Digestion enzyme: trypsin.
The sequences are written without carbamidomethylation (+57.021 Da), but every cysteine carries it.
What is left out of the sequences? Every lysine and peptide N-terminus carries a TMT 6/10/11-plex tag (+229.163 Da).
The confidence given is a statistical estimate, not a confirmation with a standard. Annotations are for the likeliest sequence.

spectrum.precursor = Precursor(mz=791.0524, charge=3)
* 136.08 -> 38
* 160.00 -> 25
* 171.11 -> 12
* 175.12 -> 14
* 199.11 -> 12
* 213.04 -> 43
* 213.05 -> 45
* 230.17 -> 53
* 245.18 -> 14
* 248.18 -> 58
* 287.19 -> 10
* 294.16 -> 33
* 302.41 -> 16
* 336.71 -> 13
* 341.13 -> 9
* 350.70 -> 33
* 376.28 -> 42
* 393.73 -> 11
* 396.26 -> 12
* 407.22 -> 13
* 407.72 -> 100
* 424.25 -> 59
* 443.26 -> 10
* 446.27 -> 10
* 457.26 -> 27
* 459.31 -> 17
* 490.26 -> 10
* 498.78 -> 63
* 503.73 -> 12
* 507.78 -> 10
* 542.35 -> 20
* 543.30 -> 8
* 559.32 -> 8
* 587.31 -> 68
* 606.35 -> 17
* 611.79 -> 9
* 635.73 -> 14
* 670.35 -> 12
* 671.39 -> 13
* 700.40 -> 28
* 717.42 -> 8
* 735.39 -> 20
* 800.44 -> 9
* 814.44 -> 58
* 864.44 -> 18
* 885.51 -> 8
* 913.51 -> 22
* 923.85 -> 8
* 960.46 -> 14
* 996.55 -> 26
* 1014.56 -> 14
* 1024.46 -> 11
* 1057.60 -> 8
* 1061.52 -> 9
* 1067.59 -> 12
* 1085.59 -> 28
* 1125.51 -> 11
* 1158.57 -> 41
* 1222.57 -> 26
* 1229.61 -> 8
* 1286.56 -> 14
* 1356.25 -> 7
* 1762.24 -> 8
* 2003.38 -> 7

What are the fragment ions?
136.08 immonium Y; 171.11 internal PT-CO; 199.11 internal PT; 230.17 intact tag; 287.19 b1; 294.16 b3++; 350.70 b4++; 376.28 y1; 396.26 a2; 407.72 b5++; 424.25 b2; 457.26 b6++; 459.31 y2-CH4SO; 490.26 internal YLNV; 498.78 b7-H2O++; 507.78 b7++; 543.30 b8++; 559.32 a3; 587.31 b3; 606.35 y3-CH4SO; 670.35 y3; 700.40 b4; 735.39 y4-CH4SO; 814.44 b5; 864.44 y5-CH4SO; 885.51 a6; 913.51 b6; 996.55 b7-H2O; 1014.56 b7; 1024.46 y6-CH4SO; 1057.60 a8; 1067.59 b8-H2O; 1085.59 b8; 1125.51 y7-CH4SO; 1222.57 y8-CH4SO; 1286.56 y8

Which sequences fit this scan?
* GHYLNVTAPTCEEM(+15.99)M(+15.99)K [confident, 99%]

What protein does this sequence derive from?
Ribulose bisphosphate carboxylase large chain (cbbL, Q31NB3), residues 234 to 249.

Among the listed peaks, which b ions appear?
b1, b2, b3, b4, b5, b6, b7 and b8.

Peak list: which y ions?
y1, y3 and y8.

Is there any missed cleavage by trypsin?
No missed sites.